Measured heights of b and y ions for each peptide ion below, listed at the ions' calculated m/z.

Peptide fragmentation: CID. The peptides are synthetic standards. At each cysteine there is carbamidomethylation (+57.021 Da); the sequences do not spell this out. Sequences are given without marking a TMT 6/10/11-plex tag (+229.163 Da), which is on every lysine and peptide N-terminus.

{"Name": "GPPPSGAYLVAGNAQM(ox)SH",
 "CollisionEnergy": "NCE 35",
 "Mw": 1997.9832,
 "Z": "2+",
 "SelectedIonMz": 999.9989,
 "data": [[384.24, 42, "b2"], [390.14, 74, "y3"], [518.20, 63, "y4"], [522.25, 21, "y10^2+"], [578.35, 11, "b4"], [589.24, 126, "y5"], [639.30, 63, "y12^2+"], [665.38, 84, "b5"], [667.81, 32, "y13^2+"], [703.28, 84, "y6"], [711.33, 21, "y14^2+"], [722.40, 147, "b6"], [760.30, 274, "y7"], [793.44, 253, "b7"], [808.38, 32, "y16^2+"], [831.34, 547, "y8"], [856.91, 358, "y17^2+"], [930.41, 284, "y9"], [956.50, 411, "b8"], [1043.49, 105, "y10"], [1069.59, 484, "b9"], [1168.66, 1000, "b10"], [1206.56, 147, "y11"], [1239.69, 653, "b11"], [1277.59, 84, "y12"], [1296.71, 179, "b12"], [1334.62, 53, "y13"], [1410.76, 221, "b13"], [1421.65, 53, "y14"], [1481.80, 284, "b14"], [1518.70, 74, "y15"], [1609.85, 200, "b15"], [1615.75, 32, "y16"], [1712.81, 95, "y17"], [1756.89, 147, "b16"], [1843.92, 253, "b17"]]}

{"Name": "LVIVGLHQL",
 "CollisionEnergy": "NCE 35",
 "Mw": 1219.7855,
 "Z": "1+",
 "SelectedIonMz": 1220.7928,
 "data": [[343.25, 20, "b1"], [397.22, 30, "y3"], [442.32, 200, "b2"], [555.41, 380, "b3"], [567.32, 50, "y5"], [654.48, 440, "b4"], [666.39, 110, "y6"], [711.50, 650, "b5"], [779.48, 140, "y7"], [824.58, 1000, "b6"], [878.55, 110, "y8"], [961.64, 690, "b7"], [1089.70, 990, "b8"]]}

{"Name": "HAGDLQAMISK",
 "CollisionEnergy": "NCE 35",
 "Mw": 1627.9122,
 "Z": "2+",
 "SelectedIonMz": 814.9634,
 "data": [[367.23, 230, "b1"], [376.28, 180, "y1"], [426.23, 20, "b6^2+"], [438.27, 140, "b2"], [453.77, 10, "y6^2+"], [461.75, 40, "b7^2+"], [463.31, 350, "y2"], [495.29, 40, "b3"], [527.27, 30, "b8^2+"], [576.39, 170, "y3"], [610.31, 1000, "b4"], [627.33, 40, "b10^2+"], [707.43, 210, "y4"], [723.40, 150, "b5"], [778.47, 310, "y5"], [851.46, 280, "b6"], [906.53, 150, "y6"], [922.49, 180, "b7"], [1019.61, 900, "y7"], [1053.53, 230, "b8"], [1134.64, 70, "y8"], [1166.62, 200, "b9"], [1191.66, 290, "y9"], [1253.65, 120, "b10"], [1262.70, 440, "y10"]]}

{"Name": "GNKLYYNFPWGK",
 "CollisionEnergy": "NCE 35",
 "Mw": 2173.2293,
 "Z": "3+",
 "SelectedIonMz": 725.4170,
 "data": [[358.72, 180, "y4^2+"], [376.28, 250, "y1"], [379.75, 70, "b3^2+"], [401.23, 30, "b2"], [432.25, 60, "y5^2+"], [433.30, 210, "y2"], [436.29, 100, "b4^2+"], [489.27, 90, "y6^2+"], [517.82, 210, "b5^2+"], [570.81, 40, "y7^2+"], [599.36, 350, "b6^2+"], [619.38, 300, "y3"], [652.34, 40, "y8^2+"], [656.38, 1000, "b7^2+"], [708.88, 100, "y9^2+"], [716.43, 910, "y4"], [729.91, 480, "b8^2+"], [758.49, 40, "b3"], [778.44, 70, "b9^2+"], [863.50, 290, "y5"], [871.58, 100, "b4"], [887.51, 50, "y10^2+"], [899.99, 70, "b11^2+"], [944.53, 20, "y11^2+"], [977.54, 140, "y6"], [1034.64, 50, "b5"], [1140.60, 60, "y7"], [1197.70, 30, "b6"], [1303.67, 20, "y8"], [1311.75, 50, "b7"], [1458.81, 70, "b8"]]}

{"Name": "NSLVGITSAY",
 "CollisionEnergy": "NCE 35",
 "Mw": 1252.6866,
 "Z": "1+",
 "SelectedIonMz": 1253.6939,
 "data": [[431.25, 170, "b2"], [544.33, 390, "b3"], [643.40, 630, "b4"], [700.42, 710, "b5"], [813.50, 1000, "b6"], [914.55, 570, "b7"], [1001.58, 410, "b8"], [1072.62, 820, "b9"]]}

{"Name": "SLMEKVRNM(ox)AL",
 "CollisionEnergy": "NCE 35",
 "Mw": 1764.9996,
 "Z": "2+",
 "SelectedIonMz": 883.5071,
 "data": [[317.20, 90, "b1"], [430.29, 160, "b2"], [464.22, 40, "y4"], [524.32, 20, "b5^2+"], [538.83, 150, "y7^2+"], [561.33, 140, "b3"], [573.85, 20, "b6^2+"], [603.35, 60, "y8^2+"], [620.32, 160, "y5"], [651.90, 390, "b7^2+"], [668.87, 100, "y9^2+"], [690.37, 470, "b4"], [708.92, 250, "b8^2+"], [719.39, 150, "y6"], [725.41, 120, "y10^2+"], [782.44, 470, "b9^2+"], [817.96, 1000, "b10^2+"], [1047.63, 220, "b5"], [1076.64, 230, "y7"], [1146.70, 230, "b6"], [1205.69, 90, "y8"], [1302.80, 50, "b7"], [1336.73, 100, "y9"], [1416.84, 20, "b8"], [1449.81, 80, "y10"]]}

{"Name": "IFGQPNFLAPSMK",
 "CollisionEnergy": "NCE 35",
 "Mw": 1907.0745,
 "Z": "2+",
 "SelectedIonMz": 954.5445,
 "data": [[343.25, 110, "b1"], [376.28, 100, "y1"], [490.32, 110, "b2"], [507.32, 50, "y2"], [547.34, 130, "b3"], [594.35, 40, "y3"], [617.35, 10, "y9^2+"], [675.40, 650, "b4"], [691.40, 1000, "y4"], [762.44, 400, "y5"], [772.46, 20, "b5"], [875.52, 190, "y6"], [886.50, 100, "b6"], [1022.59, 80, "y7"], [1033.57, 180, "b7"], [1136.63, 30, "y8"], [1146.65, 370, "b8"], [1217.69, 570, "b9"], [1233.69, 810, "y9"], [1361.74, 30, "y10"], [1401.77, 30, "b11"], [1418.77, 100, "y11"], [1532.81, 40, "b12"], [1565.83, 150, "y12"]]}